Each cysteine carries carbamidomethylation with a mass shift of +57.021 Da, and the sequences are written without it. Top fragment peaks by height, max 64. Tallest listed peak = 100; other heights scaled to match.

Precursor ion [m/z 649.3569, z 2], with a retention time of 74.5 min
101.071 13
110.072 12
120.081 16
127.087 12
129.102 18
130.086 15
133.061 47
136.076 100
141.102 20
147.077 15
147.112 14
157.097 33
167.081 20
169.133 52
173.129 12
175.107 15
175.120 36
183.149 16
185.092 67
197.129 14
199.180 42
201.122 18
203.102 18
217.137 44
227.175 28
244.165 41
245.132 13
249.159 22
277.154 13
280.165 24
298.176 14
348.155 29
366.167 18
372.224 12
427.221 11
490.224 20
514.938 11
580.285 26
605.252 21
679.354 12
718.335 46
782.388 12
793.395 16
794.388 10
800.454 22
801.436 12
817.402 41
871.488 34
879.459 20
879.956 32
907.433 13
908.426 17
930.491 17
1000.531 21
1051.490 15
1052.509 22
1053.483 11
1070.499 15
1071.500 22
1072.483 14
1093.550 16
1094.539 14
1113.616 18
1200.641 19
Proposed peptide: PSLEASLEVGAPK
Probability: 0.99
Also possible: n/a
PTMs: none | Formula: C57H96N14O20 | Calculated mass: 1296.6925 Da | Error: +5.2 ppm | Backbone bonds with an ion: 8 of 12 | Protein: AHNAK nucleoprotein 2 (Ahnak2, A0A7N9VR94) | Precursor neutral mass: 1296.699 Da | Stretches of unproven order: S6-V9, G10-A11
Fragment annotation:
101.071 13 ?
110.072 12 ?
120.081 16 ?
127.087 12 ?
129.102 18 y1-H2O
130.086 15 y1-NH3
133.061 47 ?
136.076 100 ?
141.102 20 ?
147.077 15 ?
147.112 14 y1
157.097 33 a2
167.081 20 b2-H2O
169.133 52 ?
173.129 12 ?
175.107 15 ?
175.120 36 ?
183.149 16 ?
185.092 67 b2
197.129 14 ?
199.180 42 ?
201.122 18 ?
203.102 18 ?
217.137 44 ?
227.175 28 ?
244.165 41 y2
245.132 13 ?
249.159 22 ?
277.154 13 ?
280.165 24 b3-H2O
298.176 14 b3
348.155 29 ?
366.167 18 ?
372.224 12 y4
427.221 11 b4
490.224 20 ?
514.938 11 ?
580.285 26 ?
605.252 21 ?
679.354 12 ?
718.335 46 ?
782.388 12 ?
793.395 16 ?
794.388 10 ?
800.454 22 y8
801.436 12 ?
817.402 41 ?
871.488 34 y9
879.459 20 ?
879.956 32 ?
907.433 13 ?
908.426 17 ?
930.491 17 ?
1000.531 21 y10
1051.490 15 ?
1052.509 22 ?
1053.483 11 ?
1070.499 15 ?
1071.500 22 ?
1072.483 14 ?
1093.550 16 ?
1094.539 14 ?
1113.616 18 y11
1200.641 19 y12

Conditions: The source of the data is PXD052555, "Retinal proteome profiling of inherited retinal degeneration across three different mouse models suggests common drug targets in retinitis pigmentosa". The biological material was derived from Mus musculus. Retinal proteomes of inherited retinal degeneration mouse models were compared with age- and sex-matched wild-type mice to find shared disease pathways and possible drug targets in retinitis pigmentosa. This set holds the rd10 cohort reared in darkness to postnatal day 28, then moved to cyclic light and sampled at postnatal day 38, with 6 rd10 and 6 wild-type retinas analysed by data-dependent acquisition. Sample details: material: retina; genotype: Pde6b rd10 homozygous; health: retinitis pigmentosa model; time: postnatal day 38; setting: dark rearing to postnatal day 28, then cyclic light rearing for 9 days; sex: male. The protease used was trypsin. Instrument used: Q Exactive. Fragmentation used: HCD.